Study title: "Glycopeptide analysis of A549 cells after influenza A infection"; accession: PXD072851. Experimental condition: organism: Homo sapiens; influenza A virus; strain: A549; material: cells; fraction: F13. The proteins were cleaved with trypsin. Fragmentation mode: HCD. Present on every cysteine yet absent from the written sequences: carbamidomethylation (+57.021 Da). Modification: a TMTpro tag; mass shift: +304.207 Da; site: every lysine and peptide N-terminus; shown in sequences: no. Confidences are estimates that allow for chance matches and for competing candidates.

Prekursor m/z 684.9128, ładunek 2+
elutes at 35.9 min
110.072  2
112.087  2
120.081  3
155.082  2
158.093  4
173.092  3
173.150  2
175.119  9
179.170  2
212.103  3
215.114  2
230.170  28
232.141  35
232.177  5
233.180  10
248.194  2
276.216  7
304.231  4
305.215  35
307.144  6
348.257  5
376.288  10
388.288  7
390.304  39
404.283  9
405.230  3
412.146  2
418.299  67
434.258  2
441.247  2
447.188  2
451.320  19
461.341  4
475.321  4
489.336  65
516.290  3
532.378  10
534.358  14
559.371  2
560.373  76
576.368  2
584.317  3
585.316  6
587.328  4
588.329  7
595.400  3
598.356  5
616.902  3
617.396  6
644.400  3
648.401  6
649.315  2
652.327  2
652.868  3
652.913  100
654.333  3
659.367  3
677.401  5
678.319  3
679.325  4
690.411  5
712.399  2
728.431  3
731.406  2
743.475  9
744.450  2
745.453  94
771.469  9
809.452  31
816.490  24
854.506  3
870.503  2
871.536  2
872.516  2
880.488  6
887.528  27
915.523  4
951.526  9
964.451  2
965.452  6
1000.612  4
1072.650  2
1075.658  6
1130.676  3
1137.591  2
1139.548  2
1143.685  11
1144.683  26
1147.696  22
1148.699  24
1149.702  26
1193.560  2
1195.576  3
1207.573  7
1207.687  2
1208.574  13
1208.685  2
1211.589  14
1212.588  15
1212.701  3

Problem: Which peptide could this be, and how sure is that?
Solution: {"IAAPNM[Oxidation]K": 0.99}

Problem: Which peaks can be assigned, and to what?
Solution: 451.320 y1, 598.356 y2, 712.399 y3, 809.452 y4, 405.230 y4^2, 880.488 y5, 951.526 y6, 418.299 b1, 489.336 b2, 560.373 b3, 771.469 b5, 534.358 y2-CH4SO, 648.401 y3-CH4SO, 745.453 y4-CH4SO, 816.490 y5-CH4SO, 887.528 y6-CH4SO, 854.506 b6-CH4SO, 390.304 a1, 461.341 a2, 532.378 a3, 743.475 a5, 652.913 parent-CH4SO^2, 305.215 whole tag
Looks chimeric with: VATNPSFDGR (2+, m/z 684.37): 175.119 y1, 232.141 y2, 475.321 b2, 576.368 b3, 678.319 y6, 690.411 b4, 964.451 y9